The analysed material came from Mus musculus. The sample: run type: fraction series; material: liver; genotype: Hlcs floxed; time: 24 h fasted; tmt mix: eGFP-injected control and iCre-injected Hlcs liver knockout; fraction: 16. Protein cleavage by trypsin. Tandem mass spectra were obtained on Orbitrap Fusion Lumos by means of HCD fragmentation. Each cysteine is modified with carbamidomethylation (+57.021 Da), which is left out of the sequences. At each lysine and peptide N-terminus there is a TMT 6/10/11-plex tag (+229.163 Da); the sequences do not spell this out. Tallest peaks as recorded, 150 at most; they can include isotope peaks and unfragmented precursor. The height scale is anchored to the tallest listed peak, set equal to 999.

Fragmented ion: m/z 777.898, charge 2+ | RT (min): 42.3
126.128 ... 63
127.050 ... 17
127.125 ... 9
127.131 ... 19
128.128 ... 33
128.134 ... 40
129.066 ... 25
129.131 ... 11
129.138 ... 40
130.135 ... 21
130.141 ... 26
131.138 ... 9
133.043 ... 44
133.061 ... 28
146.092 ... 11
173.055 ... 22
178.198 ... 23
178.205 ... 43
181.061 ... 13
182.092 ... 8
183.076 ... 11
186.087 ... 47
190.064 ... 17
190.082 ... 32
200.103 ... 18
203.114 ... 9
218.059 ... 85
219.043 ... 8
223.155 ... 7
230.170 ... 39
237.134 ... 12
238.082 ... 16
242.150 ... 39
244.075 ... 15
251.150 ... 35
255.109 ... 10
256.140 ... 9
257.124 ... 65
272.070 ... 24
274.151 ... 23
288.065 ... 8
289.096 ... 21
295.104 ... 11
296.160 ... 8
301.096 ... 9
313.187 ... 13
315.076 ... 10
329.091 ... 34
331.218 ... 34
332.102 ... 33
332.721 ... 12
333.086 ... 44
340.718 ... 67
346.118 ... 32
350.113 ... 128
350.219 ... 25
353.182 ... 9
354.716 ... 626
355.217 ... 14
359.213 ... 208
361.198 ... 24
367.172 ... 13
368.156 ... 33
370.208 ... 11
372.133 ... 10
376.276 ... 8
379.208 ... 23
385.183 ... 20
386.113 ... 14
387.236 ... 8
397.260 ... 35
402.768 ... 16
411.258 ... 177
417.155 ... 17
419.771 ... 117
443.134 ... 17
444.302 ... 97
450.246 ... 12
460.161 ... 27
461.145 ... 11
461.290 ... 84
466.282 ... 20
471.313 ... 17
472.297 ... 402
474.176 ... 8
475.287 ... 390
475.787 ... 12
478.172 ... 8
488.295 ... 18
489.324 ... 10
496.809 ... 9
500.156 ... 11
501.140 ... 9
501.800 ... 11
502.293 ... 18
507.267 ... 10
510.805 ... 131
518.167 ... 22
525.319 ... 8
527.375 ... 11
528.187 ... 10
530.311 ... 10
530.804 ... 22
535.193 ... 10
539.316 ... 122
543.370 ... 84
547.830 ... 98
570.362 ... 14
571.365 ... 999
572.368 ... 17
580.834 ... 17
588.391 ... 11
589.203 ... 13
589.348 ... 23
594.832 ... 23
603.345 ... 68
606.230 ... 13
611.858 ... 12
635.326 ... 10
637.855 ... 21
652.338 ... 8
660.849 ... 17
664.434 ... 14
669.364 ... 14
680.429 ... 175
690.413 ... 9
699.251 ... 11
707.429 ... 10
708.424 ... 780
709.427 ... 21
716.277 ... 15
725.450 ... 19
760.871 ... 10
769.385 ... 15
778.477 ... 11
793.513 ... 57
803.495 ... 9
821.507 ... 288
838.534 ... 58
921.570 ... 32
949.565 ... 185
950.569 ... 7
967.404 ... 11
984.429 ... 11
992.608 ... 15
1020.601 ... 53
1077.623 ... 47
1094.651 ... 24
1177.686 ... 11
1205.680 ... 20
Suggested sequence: EIVHLQAGQCGN [0.50] / EIVHIQAGQCGN [0.50]
Neutral mass: 1553.781 Da
Fragment ions under the best match:
126.128  tag reporter
127.125  tag reporter
127.131  tag reporter
128.128  tag reporter
128.134  tag reporter
129.066  internal-AG
129.131  tag reporter
129.138  tag reporter
130.135  tag reporter
130.141  tag reporter
131.138  tag reporter
133.043  imm(C(cam))
133.061  y1
173.055  y2-NH3
186.087  internal-GQ
190.064  internal-CG-CO
190.082  y2
200.103  internal-QA
218.059  internal-CG
223.155  internal-HL-CO
230.170  intact tag
237.134  internal-VH
242.150  internal-LQ
251.150  internal-HL
257.124  internal-QAG
289.096  internal-QC
313.187  internal-LQA
331.218  a1
332.102  y3-H2O
333.086  y3-NH3
346.118  internal-GQC
350.113  y3
350.219  internal-IVH
359.213  b1
370.208  internal-LQAG
379.208  internal-HLQ
385.183  internal-QAGQ
417.155  internal-AGQC
444.302  a2
450.246  internal-HLQA
460.161  y4-H2O
461.145  y4-NH3
466.282  b6-H2O²⁺
472.297  b2
475.287  b6²⁺
475.787  b6²⁺+i
478.172  y4
501.800  b7-H2O²⁺
502.293  b7-NH3²⁺
510.805  b7²⁺
518.167  y5-NH3
530.311  b8-H2O²⁺
530.804  b8-NH3²⁺
535.193  y5
539.316  b8²⁺
543.370  a3
571.365  b3
572.368  b3+i
589.203  y6-NH3
594.832  b9-NH3²⁺
603.345  b9²⁺
606.230  y6
680.429  a4
690.413  b4-H2O
708.424  b4
709.427  b4+i
769.385  precursor-NH3²⁺
793.513  a5
803.495  b5-H2O
821.507  b5
921.570  a6
949.565  b6
950.569  b6+i
967.404  y9-NH3
984.429  y9
992.608  a7
1020.601  b7
1077.623  b8
1177.686  a9
1205.680  b9